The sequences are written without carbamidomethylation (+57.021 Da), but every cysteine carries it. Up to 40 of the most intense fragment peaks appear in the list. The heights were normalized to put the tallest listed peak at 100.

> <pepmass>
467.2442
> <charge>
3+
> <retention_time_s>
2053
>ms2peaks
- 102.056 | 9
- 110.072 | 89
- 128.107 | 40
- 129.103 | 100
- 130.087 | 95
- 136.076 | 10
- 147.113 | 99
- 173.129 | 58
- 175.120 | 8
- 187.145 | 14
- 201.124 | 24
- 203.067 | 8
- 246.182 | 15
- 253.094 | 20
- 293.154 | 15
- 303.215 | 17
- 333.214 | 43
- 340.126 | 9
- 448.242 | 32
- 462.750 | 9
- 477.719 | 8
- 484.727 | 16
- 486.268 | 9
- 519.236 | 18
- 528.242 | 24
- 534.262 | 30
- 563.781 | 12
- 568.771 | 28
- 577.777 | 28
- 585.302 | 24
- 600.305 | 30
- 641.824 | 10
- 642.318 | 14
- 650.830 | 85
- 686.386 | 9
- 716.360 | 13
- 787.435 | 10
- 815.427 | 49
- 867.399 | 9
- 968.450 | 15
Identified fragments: y1+ = 147.113 | y2+ = 246.182 | y3+ = 333.214 | y4+ = 448.242 | y5+ = 585.302 | y5++ = 293.154 | y10++ = 600.305 | y11++ = 650.830 | b2+ = 201.124 | b6+ = 686.386 | b7+ = 815.427 | b9++ = 534.262 | b10++ = 577.777 | y1-H2O+ = 129.103 | y1-NH3+ = 130.087 | y11-H2O++ = 641.824 | y11-NH3++ = 642.318 | b10-H2O++ = 568.771 | a2+ = 173.129 | a7+ = 787.435 | internal DS = 203.067 | internal HD = 253.094 | internal HDS = 340.126 | internal TIRD = 486.268 | immonium E = 102.056 | immonium H = 110.072
Call: VTIRDTEHDSVK (prob. 0.99)
Elemental formula: C58H98N18O22; Monoisotopic mass: 1398.7103 Da; Error: +0.3 ppm; Matched intensity: 81%; Backbone bonds with an ion: 8 of 11; Source protein: Uncharacterized protein (LtaPh_1500700, A0A640KBX9); Residues: 268-279; Taxon: Leishmania tarentolae

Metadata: The study covers Leishmania tarentolae and Trypanosoma cruzi cruzi. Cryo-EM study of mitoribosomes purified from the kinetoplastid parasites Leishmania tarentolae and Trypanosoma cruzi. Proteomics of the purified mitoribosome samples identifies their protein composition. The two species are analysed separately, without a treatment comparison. Protease for the digest: trypsin. The instrument in this experiment was Q Exactive.